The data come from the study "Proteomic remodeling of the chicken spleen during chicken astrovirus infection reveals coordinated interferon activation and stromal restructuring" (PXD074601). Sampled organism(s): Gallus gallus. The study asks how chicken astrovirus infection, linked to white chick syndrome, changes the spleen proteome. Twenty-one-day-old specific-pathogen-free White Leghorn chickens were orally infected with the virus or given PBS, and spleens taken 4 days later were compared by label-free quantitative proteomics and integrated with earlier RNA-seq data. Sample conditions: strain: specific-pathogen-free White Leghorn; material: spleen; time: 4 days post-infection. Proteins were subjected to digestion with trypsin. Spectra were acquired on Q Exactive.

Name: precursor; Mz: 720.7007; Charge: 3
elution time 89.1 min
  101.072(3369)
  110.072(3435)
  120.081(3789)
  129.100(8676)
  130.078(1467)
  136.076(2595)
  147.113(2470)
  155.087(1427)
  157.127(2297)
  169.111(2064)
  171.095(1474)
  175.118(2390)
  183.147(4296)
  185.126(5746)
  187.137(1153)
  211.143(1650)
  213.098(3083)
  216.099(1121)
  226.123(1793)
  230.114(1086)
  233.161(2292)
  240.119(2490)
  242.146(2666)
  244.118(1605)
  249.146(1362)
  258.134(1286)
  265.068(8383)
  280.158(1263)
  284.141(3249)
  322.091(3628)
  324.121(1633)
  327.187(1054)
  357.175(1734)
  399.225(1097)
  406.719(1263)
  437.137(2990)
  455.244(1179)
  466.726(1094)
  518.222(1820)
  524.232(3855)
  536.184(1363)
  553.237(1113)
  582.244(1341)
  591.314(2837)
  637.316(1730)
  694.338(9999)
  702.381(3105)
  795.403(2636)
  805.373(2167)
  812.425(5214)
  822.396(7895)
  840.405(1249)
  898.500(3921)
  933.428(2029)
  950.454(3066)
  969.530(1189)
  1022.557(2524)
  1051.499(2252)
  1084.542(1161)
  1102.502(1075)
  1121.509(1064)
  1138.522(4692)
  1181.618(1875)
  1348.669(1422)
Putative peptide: LKEQNQAPISTQQGLSLC(+45.99)R, 99%
Formula: C89H154N28O30S2; Theoretical neutral mass: 2159.0827 Da; Precursor error: -1.1 ppm; Explained intensity: 37%; Order not fixed by the main ion series: L1-A7, S16-L17
What each peak is:
imm(Q) 101.072
y1 175.118
y2 324.121
internal-PIST 399.225
b7(2+) 406.719
b8(2+) 455.244
y8-18(2+) 466.726
y4 524.232
y5 637.316
y6 694.338
b7-17 795.403
y7-17 805.373
b7 812.425
y7 822.396
y8-17 933.428
y8 950.454
b9 1022.557
y9 1051.499
y10-17 1121.509
y10 1138.522
y12 1348.669
Another precursor seems to contribute: LFPDAPVAIEQNK (2+, m/z 721.39): y1 147.113, y6 702.381, y8 898.500, y9 969.530, b11 1181.618